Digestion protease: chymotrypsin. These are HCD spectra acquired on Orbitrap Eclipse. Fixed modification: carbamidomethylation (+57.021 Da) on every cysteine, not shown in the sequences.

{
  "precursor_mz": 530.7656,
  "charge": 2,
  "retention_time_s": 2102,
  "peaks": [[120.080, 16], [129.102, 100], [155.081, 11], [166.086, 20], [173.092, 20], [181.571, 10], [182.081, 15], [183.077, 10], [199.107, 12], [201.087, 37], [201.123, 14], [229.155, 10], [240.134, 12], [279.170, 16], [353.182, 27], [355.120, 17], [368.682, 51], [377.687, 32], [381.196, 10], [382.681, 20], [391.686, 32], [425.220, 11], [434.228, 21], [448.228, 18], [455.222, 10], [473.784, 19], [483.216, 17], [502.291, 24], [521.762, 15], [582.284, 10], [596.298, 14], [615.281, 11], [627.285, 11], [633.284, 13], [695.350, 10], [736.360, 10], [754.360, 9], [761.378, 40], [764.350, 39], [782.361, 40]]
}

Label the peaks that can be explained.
{"imm(F)": 120.080, "y1": 166.086, "a2": 173.092, "b2-H2O": 183.077, "b2": 201.087, "y2": 279.170, "GCH internal": 355.120, "y6++": 381.196, "b7-H2O++": 382.681, "b7++": 391.686, "b8++": 448.228, "KGCH internal": 483.216, "prec-H2O++": 521.762, "b6-H2O": 627.285, "y5": 633.284, "y6": 761.378, "b7-H2O": 764.350, "b7": 782.361}

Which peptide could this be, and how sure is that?
1. EAVKGCHLF - 0.99

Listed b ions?
b2, b7 and b8.

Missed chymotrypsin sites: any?
1; cleavage was missed after L8.

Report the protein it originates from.
Citron Rho-interacting kinase (CIT, O14578), residues 1683 to 1691.